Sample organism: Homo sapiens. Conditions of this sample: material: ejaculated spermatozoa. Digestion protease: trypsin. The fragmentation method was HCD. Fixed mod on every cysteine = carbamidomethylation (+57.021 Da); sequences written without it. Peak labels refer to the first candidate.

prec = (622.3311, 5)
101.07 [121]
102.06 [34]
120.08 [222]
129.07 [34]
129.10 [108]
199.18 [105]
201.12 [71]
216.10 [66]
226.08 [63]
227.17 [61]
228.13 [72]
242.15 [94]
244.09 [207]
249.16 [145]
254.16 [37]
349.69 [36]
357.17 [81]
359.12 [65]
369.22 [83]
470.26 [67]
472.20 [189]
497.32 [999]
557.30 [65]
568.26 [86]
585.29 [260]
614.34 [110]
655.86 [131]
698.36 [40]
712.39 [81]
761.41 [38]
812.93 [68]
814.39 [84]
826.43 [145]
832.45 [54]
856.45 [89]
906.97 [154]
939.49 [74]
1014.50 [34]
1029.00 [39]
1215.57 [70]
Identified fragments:
ion	m/z
y4	497.32
y4²⁺	249.16
y11²⁺	655.86
y12²⁺ +I	712.39
y14²⁺ +NS	812.93
y15²⁺ +S	856.45
y16²⁺ +T	906.97
y20³⁺	761.41
b4	472.20
b5 +I	585.29
b6 +L	698.36
b7 +Q	826.43
y1-H2O	129.10
b5-NH3	568.26
a2	201.12
internal IL-CO	199.18
internal DQ-CO	216.10
internal IL	227.17
internal LN	228.13
internal QI	242.15
internal DQ	244.09
internal PR	254.16
internal DQI	357.17
internal DDQ	359.12
internal DQIL	470.26
Imm-Q	101.07
Imm-E	102.06
ID: LDDQILQLLNETSNSIDNVLEKDPRPK [90%]
Modifications: none | Molecular formula: C133H223N37O48 | Calculated mass: 3106.6146 Da | Taxon: Homo sapiens